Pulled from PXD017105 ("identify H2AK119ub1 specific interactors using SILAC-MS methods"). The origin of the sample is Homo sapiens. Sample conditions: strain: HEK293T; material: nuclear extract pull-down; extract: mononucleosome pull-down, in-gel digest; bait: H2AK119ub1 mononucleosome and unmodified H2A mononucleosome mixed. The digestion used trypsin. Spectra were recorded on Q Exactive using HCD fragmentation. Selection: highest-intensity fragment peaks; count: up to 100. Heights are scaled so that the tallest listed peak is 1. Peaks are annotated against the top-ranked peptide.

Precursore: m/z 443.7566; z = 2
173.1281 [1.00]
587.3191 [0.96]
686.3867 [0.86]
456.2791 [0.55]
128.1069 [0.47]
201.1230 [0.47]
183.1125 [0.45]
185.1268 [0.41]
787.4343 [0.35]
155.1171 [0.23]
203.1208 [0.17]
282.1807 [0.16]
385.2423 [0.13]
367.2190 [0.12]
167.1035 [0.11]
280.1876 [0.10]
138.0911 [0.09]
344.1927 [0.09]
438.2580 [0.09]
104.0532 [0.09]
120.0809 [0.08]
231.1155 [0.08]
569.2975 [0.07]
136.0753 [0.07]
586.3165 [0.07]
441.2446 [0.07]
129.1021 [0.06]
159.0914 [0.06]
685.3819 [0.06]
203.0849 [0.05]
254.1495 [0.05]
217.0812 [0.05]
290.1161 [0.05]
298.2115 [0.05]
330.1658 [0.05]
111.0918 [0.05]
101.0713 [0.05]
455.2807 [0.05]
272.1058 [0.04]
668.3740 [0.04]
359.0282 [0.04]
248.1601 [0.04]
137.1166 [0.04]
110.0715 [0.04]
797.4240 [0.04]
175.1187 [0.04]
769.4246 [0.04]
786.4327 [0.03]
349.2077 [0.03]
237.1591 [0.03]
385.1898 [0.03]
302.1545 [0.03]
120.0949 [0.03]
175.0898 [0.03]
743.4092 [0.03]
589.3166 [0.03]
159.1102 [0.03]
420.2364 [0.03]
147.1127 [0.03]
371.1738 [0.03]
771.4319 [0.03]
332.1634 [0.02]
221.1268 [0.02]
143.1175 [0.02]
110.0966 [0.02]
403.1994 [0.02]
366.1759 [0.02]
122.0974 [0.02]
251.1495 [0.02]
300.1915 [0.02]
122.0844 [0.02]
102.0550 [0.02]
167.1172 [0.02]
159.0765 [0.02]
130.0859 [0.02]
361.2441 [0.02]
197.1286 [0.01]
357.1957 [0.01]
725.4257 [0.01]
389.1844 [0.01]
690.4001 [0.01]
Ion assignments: immonium M (104.0532) | int AS (159.0765) | y1-H2O (167.1172) | a2 (173.1281) | int MA-CO (175.0898) | b2-H2O (183.1125) | y1 (185.1268) | b2 (201.1230) | int MA (203.0849) | int VM-CO (203.1208) | int VM (231.1155) | int MAS-H2O (272.1058) | b3-H2O (282.1807) | int MAS (290.1161) | y2 (298.2115) | b3 (300.1915) | int VMA (302.1545) | int TVM (332.1634) | y3 (385.2423) | int VMAS (389.1844) | int TVMA (403.1994) | y4 (456.2791) | y5 (587.3191) | y6-H2O (668.3740) | y6 (686.3867) | y7-H2O (769.4246) | y7 (787.4343)
Peptide: VTVMASLR(+10) (99%)
Elemental formula: C31[13C]6H69N7[15N]4O11S
Calculated mass: 885.4981 Da
Precursor mass error: +0.6 ppm
Share of listed intensity explained: 67%
Protein match: DNA-dependent protein kinase catalytic subunit (PRKDC, P78527)
Location: 3726-3733
Precursor neutral mass: 885.499 Da